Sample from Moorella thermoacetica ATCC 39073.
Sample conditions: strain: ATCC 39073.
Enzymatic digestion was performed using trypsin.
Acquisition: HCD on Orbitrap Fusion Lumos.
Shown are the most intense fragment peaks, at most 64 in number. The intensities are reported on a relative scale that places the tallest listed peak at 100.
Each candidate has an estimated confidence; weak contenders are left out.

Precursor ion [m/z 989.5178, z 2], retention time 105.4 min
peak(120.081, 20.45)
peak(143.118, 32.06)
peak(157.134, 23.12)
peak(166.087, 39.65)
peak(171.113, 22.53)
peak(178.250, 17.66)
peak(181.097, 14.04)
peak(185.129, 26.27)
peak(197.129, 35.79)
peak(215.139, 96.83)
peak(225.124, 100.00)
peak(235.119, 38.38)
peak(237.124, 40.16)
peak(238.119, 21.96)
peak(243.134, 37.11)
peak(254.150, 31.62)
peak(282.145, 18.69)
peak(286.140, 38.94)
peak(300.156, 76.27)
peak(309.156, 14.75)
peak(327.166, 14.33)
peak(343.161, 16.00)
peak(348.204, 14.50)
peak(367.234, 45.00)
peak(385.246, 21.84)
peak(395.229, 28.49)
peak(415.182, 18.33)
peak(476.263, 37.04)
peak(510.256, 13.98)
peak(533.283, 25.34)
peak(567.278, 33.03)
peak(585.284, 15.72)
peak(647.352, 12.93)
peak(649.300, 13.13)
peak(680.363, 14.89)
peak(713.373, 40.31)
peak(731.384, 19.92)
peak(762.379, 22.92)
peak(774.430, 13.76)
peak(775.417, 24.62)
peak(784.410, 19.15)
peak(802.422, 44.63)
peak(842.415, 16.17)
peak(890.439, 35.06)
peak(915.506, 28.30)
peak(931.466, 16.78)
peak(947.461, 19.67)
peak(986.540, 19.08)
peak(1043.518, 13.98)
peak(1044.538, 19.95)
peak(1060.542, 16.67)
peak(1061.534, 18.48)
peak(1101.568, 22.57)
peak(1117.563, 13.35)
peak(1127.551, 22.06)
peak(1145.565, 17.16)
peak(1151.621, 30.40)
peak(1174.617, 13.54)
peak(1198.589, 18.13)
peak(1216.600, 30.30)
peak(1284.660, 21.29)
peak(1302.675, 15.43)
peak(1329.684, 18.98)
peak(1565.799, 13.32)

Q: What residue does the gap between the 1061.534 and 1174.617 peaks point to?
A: Subtraction gives 113.083, which matches the residue mass of leucine or isoleucine (L/I) (113.084).

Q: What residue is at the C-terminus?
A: F, that is, phenylalanine.

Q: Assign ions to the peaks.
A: 166.087 -> y1, 237.124 -> y2, 1151.621 -> y11, 1565.799 -> y15, 243.134 -> b2, 300.156 -> b3, 585.284 -> b6, 1061.534 -> b10, 1174.617 -> b11, 1302.675 -> b12, 225.124 -> b2-18, 282.145 -> b3-18, 395.229 -> b4-18, 510.256 -> b5-18, 567.278 -> b6-18, 680.363 -> b7-18, 1043.518 -> b10-18, 1284.660 -> b12-18, 215.139 -> a2, 286.140 -> int GLD, 327.166 -> int GPTA, 343.161 -> int GLDG, 348.204 -> int PHL, 415.182 -> int DGLE, 476.263 -> int PHLQ, 533.283 -> int PHLQG, 120.081 -> Imm-F

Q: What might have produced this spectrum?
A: ELGLDGLEPHLQGPTAIAF - 0.99